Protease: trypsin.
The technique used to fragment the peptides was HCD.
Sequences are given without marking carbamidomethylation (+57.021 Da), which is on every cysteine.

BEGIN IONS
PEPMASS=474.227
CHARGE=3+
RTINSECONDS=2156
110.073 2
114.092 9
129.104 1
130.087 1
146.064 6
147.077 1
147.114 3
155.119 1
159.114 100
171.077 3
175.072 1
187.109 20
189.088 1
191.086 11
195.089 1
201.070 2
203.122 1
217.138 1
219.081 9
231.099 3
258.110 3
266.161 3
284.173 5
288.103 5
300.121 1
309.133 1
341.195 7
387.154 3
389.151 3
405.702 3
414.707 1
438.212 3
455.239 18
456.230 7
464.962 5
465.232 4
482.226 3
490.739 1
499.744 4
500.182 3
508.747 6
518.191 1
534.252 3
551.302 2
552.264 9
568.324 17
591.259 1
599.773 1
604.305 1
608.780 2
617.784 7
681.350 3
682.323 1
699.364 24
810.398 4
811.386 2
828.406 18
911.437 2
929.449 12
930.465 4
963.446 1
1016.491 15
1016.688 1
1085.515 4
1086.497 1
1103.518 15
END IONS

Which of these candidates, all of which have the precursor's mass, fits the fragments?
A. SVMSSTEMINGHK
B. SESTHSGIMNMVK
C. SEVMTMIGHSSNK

A, peptide SVMSSTEMINGHK.

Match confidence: 99%
Fragment ions:
ion	m/z
H immonium	110.073
y1-H2O+	129.104
y1-NH3+	130.087
int. SS-CO	147.077
y1+	147.114
a2+	159.114
int. ST-H2O	171.077
int. SS	175.072
b2+	187.109
int. ST	189.088
int. MS-CO	191.086
int. GH	195.089
int. MS-H2O	201.070
int. MS	219.081
int. TE	231.099
y2-H2O+	266.161
y2+	284.173
int. NGH	309.133
y3+	341.195
y7-H2O++	405.702
y7++	414.707
y4-NH3+	438.212
y4+	455.239
y8-H2O++	456.230
y8++	465.232
y9-H2O++	499.744
y9++	508.747
y5-NH3+	551.302
y10++	552.264
y5+	568.324
y11-H2O++	608.780
y11++	617.784
y6+	699.364
y7-H2O+	810.398
y7-NH3+	811.386
y7+	828.406
y8-H2O+	911.437
y8+	929.449
y9+	1016.491
y10-H2O+	1085.515
y10-NH3+	1086.497
y10+	1103.518